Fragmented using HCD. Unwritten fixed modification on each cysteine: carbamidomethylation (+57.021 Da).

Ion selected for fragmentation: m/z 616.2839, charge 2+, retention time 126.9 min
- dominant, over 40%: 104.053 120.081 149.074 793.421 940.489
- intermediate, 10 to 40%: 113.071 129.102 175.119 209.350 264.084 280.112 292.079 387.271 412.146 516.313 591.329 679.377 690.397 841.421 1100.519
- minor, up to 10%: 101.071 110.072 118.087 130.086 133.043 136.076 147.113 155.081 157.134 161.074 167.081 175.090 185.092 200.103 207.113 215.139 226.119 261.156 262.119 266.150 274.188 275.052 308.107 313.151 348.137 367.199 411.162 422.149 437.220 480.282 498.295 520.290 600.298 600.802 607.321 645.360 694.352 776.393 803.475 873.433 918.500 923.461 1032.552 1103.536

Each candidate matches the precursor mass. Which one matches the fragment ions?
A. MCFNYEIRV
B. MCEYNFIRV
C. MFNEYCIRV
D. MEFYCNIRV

Answer: A

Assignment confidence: 0.99
Ion assignments:
104.05 → imm. M
118.09 → y1
120.08 → imm. F
133.04 → imm. C(cam)
136.08 → imm. Y
262.12 → internal-FN
264.08 → a2
274.19 → y2
280.11 → internal-CF-CO
292.08 → b2
308.11 → internal-CF
387.27 → y3
422.15 → internal-CFN
516.31 → y4
679.38 → y5
776.39 → y6-NH3
793.42 → y6
923.46 → y7-NH3
940.49 → y7
1100.52 → y8